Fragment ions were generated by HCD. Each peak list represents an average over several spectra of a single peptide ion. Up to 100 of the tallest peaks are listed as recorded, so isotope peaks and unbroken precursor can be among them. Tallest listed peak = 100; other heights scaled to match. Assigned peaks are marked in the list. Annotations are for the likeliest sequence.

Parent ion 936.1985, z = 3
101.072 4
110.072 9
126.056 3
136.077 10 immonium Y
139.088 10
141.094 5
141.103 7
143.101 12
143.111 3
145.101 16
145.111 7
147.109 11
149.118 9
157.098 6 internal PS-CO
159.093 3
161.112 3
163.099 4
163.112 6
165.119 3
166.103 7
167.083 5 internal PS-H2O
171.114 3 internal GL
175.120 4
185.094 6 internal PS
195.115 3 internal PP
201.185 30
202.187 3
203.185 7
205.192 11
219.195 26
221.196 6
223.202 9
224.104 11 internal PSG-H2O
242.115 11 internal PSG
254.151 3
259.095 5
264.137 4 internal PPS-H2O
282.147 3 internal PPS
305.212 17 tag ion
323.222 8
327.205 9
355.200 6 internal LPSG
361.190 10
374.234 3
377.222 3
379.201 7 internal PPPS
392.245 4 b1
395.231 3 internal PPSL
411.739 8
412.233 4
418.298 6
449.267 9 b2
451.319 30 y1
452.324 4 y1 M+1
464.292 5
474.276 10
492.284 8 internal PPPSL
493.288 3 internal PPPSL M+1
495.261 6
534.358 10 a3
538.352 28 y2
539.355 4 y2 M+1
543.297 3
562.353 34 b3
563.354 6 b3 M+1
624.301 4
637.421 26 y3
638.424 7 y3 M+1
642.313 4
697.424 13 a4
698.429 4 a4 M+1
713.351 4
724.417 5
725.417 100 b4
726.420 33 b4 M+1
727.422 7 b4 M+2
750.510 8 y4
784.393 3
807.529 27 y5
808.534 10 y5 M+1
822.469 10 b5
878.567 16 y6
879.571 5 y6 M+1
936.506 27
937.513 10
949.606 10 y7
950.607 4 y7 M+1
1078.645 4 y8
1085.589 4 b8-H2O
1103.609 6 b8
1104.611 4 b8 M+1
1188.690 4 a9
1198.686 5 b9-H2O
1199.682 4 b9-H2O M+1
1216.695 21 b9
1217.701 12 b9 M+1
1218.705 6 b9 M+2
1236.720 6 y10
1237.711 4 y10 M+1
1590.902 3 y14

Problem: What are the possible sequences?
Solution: (itraq8)-SGLYPPPSLPSGLGTEAAGIVSK(itraq8) - 99%

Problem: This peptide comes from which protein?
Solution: Quinone oxidoreductase 1 (qorA, P28304), residues 49 to 71.

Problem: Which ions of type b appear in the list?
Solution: b1, b2, b3, b4, b5, b8 and b9.

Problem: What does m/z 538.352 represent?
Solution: The peak at m/z 538.352 is the ion y2, which here means the last 2 residues (SK), charge 1+.

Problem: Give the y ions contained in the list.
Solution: y1, y2, y3, y4, y5, y6, y7, y8, y10 and y14.